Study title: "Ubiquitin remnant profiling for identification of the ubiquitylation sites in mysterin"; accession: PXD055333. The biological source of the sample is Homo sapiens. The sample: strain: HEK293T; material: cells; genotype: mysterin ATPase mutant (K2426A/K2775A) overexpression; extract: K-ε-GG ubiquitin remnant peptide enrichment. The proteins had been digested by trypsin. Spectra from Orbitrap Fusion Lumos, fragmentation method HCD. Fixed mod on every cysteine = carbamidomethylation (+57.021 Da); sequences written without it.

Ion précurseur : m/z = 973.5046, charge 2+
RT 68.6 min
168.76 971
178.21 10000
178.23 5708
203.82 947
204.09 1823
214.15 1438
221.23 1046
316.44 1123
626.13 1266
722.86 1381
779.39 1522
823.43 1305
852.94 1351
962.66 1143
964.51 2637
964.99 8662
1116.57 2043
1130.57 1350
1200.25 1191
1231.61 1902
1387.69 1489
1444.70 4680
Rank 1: QIFLGGVDK(gg)HTQFWR
Confidence in the match: 90%
Other possibilities: nothing close
PTMs: a diglycine remnant of ubiquitin on K9
Molecular formula: C90H132N26O23
Calculated monoisotopic mass: 1944.9959 Da
Cleavages seen: 6 of 14
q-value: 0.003
Protein match: ADP/ATP translocase 3 (SLC25A6, P12236)
Order not shown by the fragments: Q1-I2, G6-V7, K9-R15
Peak annotations: a(2) 214.15; y(11)++ 722.86; y(12)++ 779.39; y(13)++ 852.94; precursor-H2O++ 964.51; precursor-NH3++ 964.99; y(7) 1116.57; y(8) 1231.61; y(10) 1387.69; y(11) 1444.70